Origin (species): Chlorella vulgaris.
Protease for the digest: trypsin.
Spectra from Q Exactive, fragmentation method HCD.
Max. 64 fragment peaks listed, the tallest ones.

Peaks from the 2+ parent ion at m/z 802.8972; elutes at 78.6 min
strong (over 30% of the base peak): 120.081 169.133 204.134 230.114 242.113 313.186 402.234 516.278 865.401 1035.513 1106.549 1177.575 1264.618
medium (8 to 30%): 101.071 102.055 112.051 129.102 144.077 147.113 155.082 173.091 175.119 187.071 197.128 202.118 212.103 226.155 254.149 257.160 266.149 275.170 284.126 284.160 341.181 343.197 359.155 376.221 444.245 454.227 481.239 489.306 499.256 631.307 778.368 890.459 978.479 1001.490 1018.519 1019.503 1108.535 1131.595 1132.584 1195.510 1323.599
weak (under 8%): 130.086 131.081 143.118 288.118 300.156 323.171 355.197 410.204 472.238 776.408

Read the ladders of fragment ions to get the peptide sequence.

The precursor is at m/z 802.8972, its charge is 2+, and its neutral mass is 1603.780 Da.

y series, read from the C-terminus, beginning at water plus a proton (19.018):
y1 147.113: +128.095 = K
y2 204.134: +57.021 = G
y4 402.234: +198.100 = a gap that could be P + T
y5 516.278: +114.044 = N
y6 631.307: +115.029 = D
y7 778.368: +147.061 = F
y8 865.401: +87.033 = S
y9 978.479: +113.078 = L/I
y10 1035.513: +57.034 = G
y11 1106.549: +71.036 = A
y12 1177.575: +71.026 = A
y13 1264.618: +87.043 = S
MH+ minus the last y ion: 340.17 = an open gap

Here is the b series, read from the N-terminus and starting from a proton (1.007):
b(n) 242.113: +241.106 = an open gap
b(n) 341.181: +99.068 = V
b(n) 499.256: +158.075 = a gap that could be A + S, or G + T

That gives [241.106 Da]VSAAGLSFDN[198.100 Da]GK; these steps do not settle the rest. Read L as L or I.

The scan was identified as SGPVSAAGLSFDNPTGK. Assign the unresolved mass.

241.106: SGP, 241.106 by calculation
198.100: PT, 198.100 by calculation
Total: 1603.784 Da calculated, 1603.780 Da from the precursor.

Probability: 0.99
Explained peaks:
m/z 120.081: imm(F)
m/z 129.102: y1-H2O
m/z 130.086: y1-NH3
m/z 147.113: y1
m/z 155.082: internal GP
m/z 169.133: internal PV-CO
m/z 197.128: internal PV
m/z 204.134: y2
m/z 212.103: internal NP
m/z 230.114: internal SAA
m/z 242.113: b3
m/z 254.149: internal GPV
m/z 266.149: internal PVS-H2O
m/z 284.160: internal PVS
m/z 313.186: a4
m/z 323.171: b4-H2O
m/z 341.181: b4
m/z 355.197: internal PVSA
m/z 402.234: y4
m/z 410.204: b5-H2O
m/z 481.239: b6-H2O
m/z 499.256: b6
m/z 516.278: y5
m/z 631.307: y6
m/z 778.368: y7
m/z 865.401: y8
m/z 978.479: y9
m/z 1035.513: y10
m/z 1106.549: y11
m/z 1177.575: y12
m/z 1264.618: y13
Another precursor seems to contribute: ATEGLIQNASELTAGK [z=2] - b2 173.091, y3 275.170, b4 359.155, y4 376.221, b5 472.238, y9 890.459, y10 1018.519, y11 1131.595